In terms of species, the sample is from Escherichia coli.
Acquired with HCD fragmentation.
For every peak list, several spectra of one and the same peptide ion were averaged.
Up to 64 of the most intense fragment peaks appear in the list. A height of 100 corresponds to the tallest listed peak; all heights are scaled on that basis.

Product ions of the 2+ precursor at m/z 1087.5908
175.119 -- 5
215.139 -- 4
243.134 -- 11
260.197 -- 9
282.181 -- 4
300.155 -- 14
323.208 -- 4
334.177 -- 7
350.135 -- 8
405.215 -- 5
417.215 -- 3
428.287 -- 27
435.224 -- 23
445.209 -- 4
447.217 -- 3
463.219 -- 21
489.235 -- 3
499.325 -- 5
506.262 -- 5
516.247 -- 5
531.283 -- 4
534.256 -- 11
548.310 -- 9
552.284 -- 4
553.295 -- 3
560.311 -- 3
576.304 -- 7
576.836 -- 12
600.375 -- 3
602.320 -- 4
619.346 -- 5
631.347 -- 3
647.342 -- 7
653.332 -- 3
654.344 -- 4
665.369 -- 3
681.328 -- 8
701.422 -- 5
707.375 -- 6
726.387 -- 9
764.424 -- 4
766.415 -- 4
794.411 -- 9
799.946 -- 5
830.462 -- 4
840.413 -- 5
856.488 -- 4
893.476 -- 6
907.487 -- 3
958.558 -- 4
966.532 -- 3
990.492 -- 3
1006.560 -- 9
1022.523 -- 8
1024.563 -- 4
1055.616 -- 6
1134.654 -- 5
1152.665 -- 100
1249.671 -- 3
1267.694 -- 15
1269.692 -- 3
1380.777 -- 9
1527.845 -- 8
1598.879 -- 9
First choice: LEGYIAFLDPPKETTAPALK - very high
PTMs: none; Formula: C102H160N22O30; Calculated monoisotopic mass: 2173.1671 Da; Explained intensity: 78%; Cleavages seen: 16 of 19
Labelled peaks: 215.139 = a2, 243.134 = b2, 260.197 = y2, 282.181 = int PAL, 300.155 = b3, 323.208 = int PPK, 334.177 = int GYI, 350.135 = int EGY, 405.215 = int GYIA, 428.287 = y4, 435.224 = a4, 445.209 = b4-H2O, 463.219 = b4, 499.325 = y5, 548.310 = a5, 553.295 = int PPKET, 576.304 = b5, 576.836 = y11 2+, 600.375 = y6, 619.346 = a6, 647.342 = b6, 654.344 = int PPKETT, 701.422 = y7, 764.424 = y14 2+, 766.415 = a7, 794.411 = b7, 799.946 = y15 2+, 830.462 = y8, 856.488 = y16 2+, 907.487 = b8, 958.558 = y9, 966.532 = y18 2+, 1022.523 = b9, 1055.616 = y10, 1134.654 = y11-H2O, 1152.665 = y11, 1249.671 = y12-H2O, 1267.694 = y12, 1380.777 = y13, 1527.845 = y14, 1598.879 = y15